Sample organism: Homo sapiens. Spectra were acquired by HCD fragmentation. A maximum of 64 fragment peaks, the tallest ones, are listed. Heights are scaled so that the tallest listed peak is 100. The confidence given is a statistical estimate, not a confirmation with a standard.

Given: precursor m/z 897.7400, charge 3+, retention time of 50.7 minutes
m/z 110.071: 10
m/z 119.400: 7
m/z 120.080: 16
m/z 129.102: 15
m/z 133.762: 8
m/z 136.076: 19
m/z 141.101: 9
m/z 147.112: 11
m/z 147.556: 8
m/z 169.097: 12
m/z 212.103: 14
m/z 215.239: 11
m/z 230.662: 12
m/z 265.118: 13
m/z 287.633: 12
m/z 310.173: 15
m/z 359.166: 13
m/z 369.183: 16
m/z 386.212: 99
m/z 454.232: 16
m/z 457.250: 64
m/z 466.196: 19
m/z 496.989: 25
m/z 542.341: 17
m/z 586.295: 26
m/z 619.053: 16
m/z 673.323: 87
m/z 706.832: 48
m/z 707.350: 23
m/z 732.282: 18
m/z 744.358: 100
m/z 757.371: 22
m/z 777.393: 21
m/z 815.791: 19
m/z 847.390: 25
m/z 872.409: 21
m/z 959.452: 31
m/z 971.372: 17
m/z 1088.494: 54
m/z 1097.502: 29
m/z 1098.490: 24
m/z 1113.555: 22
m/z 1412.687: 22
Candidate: SFEGAEEEAVQTPAGVESGAASEAPGGR isolated at M+1, more likely than not, 75% or SFEGAEEEAVQ[+0.9840]TPAGVESGAASEAPGGR, less likely, 15%
Protein: LBH domain-containing protein 1 (LBHD1, Q9BQE6)
Organism: Homo sapiens
Fragment annotation (top candidate):
* 386.21 = y(4)+
* 457.25 = y(5)+
* 586.30 = y(6)+
* 673.32 = y(7)+
* 744.36 = y(8)+
* 872.41 = y(10)+
* 959.45 = y(11)+
* 1088.49 = y(12)+
* 1412.69 = y(16)+
* 706.83 = y(16)++
* 757.37 = y(17)++
* 369.18 = y(4)-NH3+
* 732.28 = b(7)-H2O+
* 141.10 = int. PA-CO
* 169.10 = int. PA
* 212.10 = int. PGG
* 120.08 = Imm-F